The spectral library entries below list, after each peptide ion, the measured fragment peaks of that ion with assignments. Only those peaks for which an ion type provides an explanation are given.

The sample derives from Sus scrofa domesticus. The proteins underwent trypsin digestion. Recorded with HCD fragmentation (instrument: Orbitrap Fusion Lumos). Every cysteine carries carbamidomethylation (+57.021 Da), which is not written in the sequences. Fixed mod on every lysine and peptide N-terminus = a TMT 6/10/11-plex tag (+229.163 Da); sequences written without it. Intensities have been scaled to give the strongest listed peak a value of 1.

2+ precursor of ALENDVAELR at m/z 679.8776
• 158.092: 0.15 "y1-NH3"
• 175.119: 0.55 "y1"
• 201.087: 0.07 "int(AE)"
• 202.082: 0.04 "int(ND-CO)"
• 215.139: 0.06 "int(LE-CO)"
• 230.077: 0.04 "int(ND)"
• 230.170: 0.86 "cleaved tag"
• 243.134: 0.05 "int(LE)"
• 271.176: 0.18 "y2-NH3"
• 273.212: 0.19 "a1"
• 288.203: 0.60 "y2"
• 300.155: 0.05 "int(VAE)"
• 301.207: 0.31 "b1"
• 329.146: 0.05 "int(NDV)"
• 359.119: 0.06 "int(END)"
• 386.296: 0.07 "a2"
• 414.291: 0.18 "b2"
• 471.255: 0.04 "y4-NH3"
• 472.204: 0.06 "int(LEND)"
• 488.282: 0.06 "y4"
• 515.338: 0.05 "a3"
• 543.334: 0.24 "b3"
• 587.350: 0.50 "y5"
• 657.376: 0.14 "b4"
• 702.380: 0.04 "y6"
• 772.403: 1.00 "b5"
• 816.419: 0.15 "y7"
• 843.476: 0.04 "a6"
• 871.471: 0.23 "b6"
• 942.507: 0.21 "b7"
• 945.462: 0.08 "y8"
• 1043.552: 0.05 "a8"
• 1058.544: 0.11 "y9"
• 1071.548: 0.13 "b8"
ID confidence: high

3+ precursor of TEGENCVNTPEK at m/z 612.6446
• 230.170: 1.00 "cleaved tag"
• 301.689: 0.07 "y3++"
• 331.218: 0.11 "b1"
• 376.276: 0.51 "y1"
• 460.260: 0.07 "b2"
• 487.308: 0.05 "y2-H2O"
• 505.318: 0.10 "y2"
• 517.282: 0.11 "b3"
• 602.371: 0.25 "y3"
• 646.324: 0.19 "b4"
• 760.367: 0.16 "b5"
• 892.403: 0.09 "a6"
• 920.398: 0.09 "b6"
ID confidence: high

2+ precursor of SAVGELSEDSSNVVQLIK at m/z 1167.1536
• 186.124: 0.04 "int(NV-CO)"
• 214.118: 0.04 "int(NV)"
• 214.155: 0.05 "int(QL-CO)"
• 228.134: 0.09 "int(VQ)"
• 230.170: 1.00 "cleaved tag"
• 242.149: 0.03 "int(QL)"
• 289.207: 0.16 "a1"
• 300.155: 0.04 "int(GEL)"
• 301.150: 0.05 "int(SNV)"
• 314.098: 0.04 "int(SED-H2O)"
• 317.202: 0.57 "b1"
• 327.202: 0.03 "int(VVQ)"
• 332.108: 0.09 "int(SED)"
• 341.217: 0.05 "int(VQL)"
• 360.244: 0.29 "a2"
• 370.229: 0.06 "b2-H2O"
• 376.275: 0.70 "y1"
• 388.182: 0.05 "int(SSNV)"
• 388.239: 0.85 "b2"
• 445.191: 0.04 "int(LSED)"
• 459.313: 0.22 "a3"
• 487.307: 0.48 "b3"
• 489.360: 0.31 "y2"
• 544.329: 0.32 "b4"
• 602.443: 0.23 "y3"
• 645.376: 0.32 "a5"
• 673.371: 0.88 "b5"
• 712.493: 0.04 "y4-H2O"
• 713.476: 0.07 "y4-NH3"
• 730.502: 0.16 "y4"
• 758.461: 0.05 "a6"
• 786.454: 0.35 "b6"
• 829.570: 0.11 "y5"
• 855.474: 0.06 "b7-H2O"
• 873.486: 0.22 "b7"
• 984.518: 0.06 "b8-H2O"
• 1002.527: 0.12 "b8"
• 1117.555: 0.26 "b9"
• 1204.583: 0.05 "b10"
• 1273.605: 0.06 "b11-H2O"
• 1291.618: 0.04 "b11"
• 1292.626: 0.04 "b11 iso1"
• 1377.668: 0.04 "a12"
• 1405.659: 0.14 "b12"
• 1504.726: 0.05 "b13"
ID confidence: high

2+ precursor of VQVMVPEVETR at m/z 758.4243
• 158.092: 0.09 "y1-NH3"
• 175.119: 0.25 "y1"
• 230.170: 1.00 "cleaved tag"
• 276.166: 0.15 "y2"
• 301.244: 0.20 "a1"
• 326.171: 0.06 "int(VPE)"
• 329.239: 0.20 "b1"
• 429.303: 0.03 "a2"
• 455.214: 0.03 "int(PEVE)"
• 457.298: 0.15 "b2"
• 504.278: 0.07 "y4"
• 528.371: 0.05 "a3"
• 556.366: 0.14 "b3"
• 687.407: 0.21 "b4"
• 713.345: 0.04 "y6-NH3"
• 730.373: 0.08 "y6"
• 786.475: 0.11 "b5"
• 960.480: 0.05 "y8"
• 1012.570: 0.03 "b7"
• 1059.549: 0.04 "y9"
• 1187.607: 0.05 "y10"
ID confidence: high